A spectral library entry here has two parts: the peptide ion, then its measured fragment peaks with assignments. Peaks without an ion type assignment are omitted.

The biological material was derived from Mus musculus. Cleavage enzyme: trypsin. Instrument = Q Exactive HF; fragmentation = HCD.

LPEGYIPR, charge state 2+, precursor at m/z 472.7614
• {136.075, 0.30} imm(Y)
• {158.092, 0.10} y1-NH3
• {175.118, 0.56} y1
• {255.144, 0.45} y2-NH3
• {272.171, 0.55} y2
• {369.212, 0.13} a4
• {385.253, 0.28} y3
• {397.208, 0.08} b4
• {548.317, 1.00} y4
• {673.361, 0.10} b6
Reliability: good

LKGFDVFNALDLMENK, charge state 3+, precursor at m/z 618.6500
• {120.081, 1.00} imm(F)
• {129.102, 0.57} y1-H2O
• {130.086, 0.05} y1-NH3
• {147.113, 0.09} y1
• {158.092, 0.08} internal NA-CO
• {186.087, 0.04} internal NA
• {201.123, 0.15} internal LD-CO
• {229.117, 0.21} internal LD
• {242.185, 0.07} b2
• {243.144, 0.05} y2-H2O
• {244.128, 0.10} y2-NH3
• {261.090, 0.12} internal ME
• {261.155, 0.43} y2
• {262.117, 0.14} internal FN
• {320.123, 0.16} internal GFD
• {333.154, 0.07} internal FNA
• {342.202, 0.06} internal LDL
• {360.158, 0.07} internal DLM
• {372.187, 0.18} y3-H2O
• {373.177, 0.05} y3-NH3
• {374.173, 0.04} internal LME
• {375.132, 0.04} internal MEN
• {390.196, 0.16} y3
• {419.191, 0.09} internal GFDV
• {521.238, 0.32} y4
• {561.303, 0.12} b5
• {632.372, 0.06} a6
• {634.322, 0.24} y5
• {660.369, 0.22} b6
• {749.347, 0.48} y6
• {807.435, 0.13} b7
• {862.429, 0.18} y7
• {921.482, 0.13} b8
• {933.465, 0.07} y8
• {992.507, 0.11} b9
• {1047.506, 0.07} y9
Reliability: firm

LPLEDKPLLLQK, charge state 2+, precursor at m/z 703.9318
• {129.102, 0.84} y1-H2O
• {130.086, 0.31} y1-NH3
• {147.113, 0.50} y1
• {183.149, 0.97} a2
• {211.143, 1.00} b2
• {242.149, 0.13} internal LQ
• {244.127, 0.29} internal DK
• {257.159, 0.25} y2-H2O
• {258.142, 0.36} y2-NH3
• {275.172, 0.17} y2
• {324.228, 0.31} b3
• {340.185, 0.17} b6-NH3^2
• {388.254, 0.21} y3
• {437.314, 0.07} internal PLLL
• {453.271, 0.07} b4
• {455.212, 0.24} internal PLED
• {583.307, 0.08} internal PLEDK
• {598.864, 0.14} y10^2
• {638.878, 0.07} y11-NH3^2
• {647.388, 0.53} y11^2
• {696.393, 0.17} b6
• {711.475, 0.45} y6
• {839.572, 0.22} y7
• {906.529, 0.15} b8
• {954.596, 0.26} y8
• {1019.617, 0.24} b9
• {1083.648, 0.31} y9
• {1132.697, 0.07} b10
• {1196.729, 0.34} y10
• {1293.767, 0.13} y11
Reliability: firm

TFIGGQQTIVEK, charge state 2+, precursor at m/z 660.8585
• {120.081, 0.13} imm(F)
• {129.102, 0.06} y1-H2O
• {130.086, 0.05} y1-NH3
• {147.112, 0.08} y1
• {171.112, 0.03} internal IG
• {212.103, 0.03} internal QT-H2O
• {213.159, 0.01} internal IV
• {215.138, 0.01} internal TI
• {221.128, 1.00} a2
• {230.112, 0.01} internal QT
• {243.108, 0.04} internal GGQ
• {249.123, 0.44} b2
• {257.123, 0.01} internal QQ
• {258.145, 0.07} y2-H2O
• {276.155, 0.07} y2
• {356.193, 0.03} internal IGGQ
• {371.167, 0.03} internal GGQQ
• {375.222, 0.08} y3
• {488.307, 0.05} y4
• {589.356, 0.05} y5
• {700.385, 0.01} y6-NH3
• {717.412, 0.04} y6
• {902.488, 0.06} y8
• {959.513, 0.30} y9
• {1072.595, 0.11} y10
Reliability: firm

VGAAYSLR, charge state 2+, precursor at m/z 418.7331
• {129.102, 0.61} a2
• {136.075, 0.31} imm(Y)
• {157.097, 0.20} b2
• {158.092, 0.19} y1-NH3
• {175.118, 1.00} y1
• {200.139, 0.47} a3
• {228.133, 0.70} b3
• {360.192, 0.08} y7-H2O^2
• {375.233, 0.08} y3
• {538.299, 0.16} y4
• {609.334, 0.64} y5
• {680.369, 0.13} y6
• {720.363, 0.16} y7-NH3
• {737.392, 0.59} y7
Reliability: firm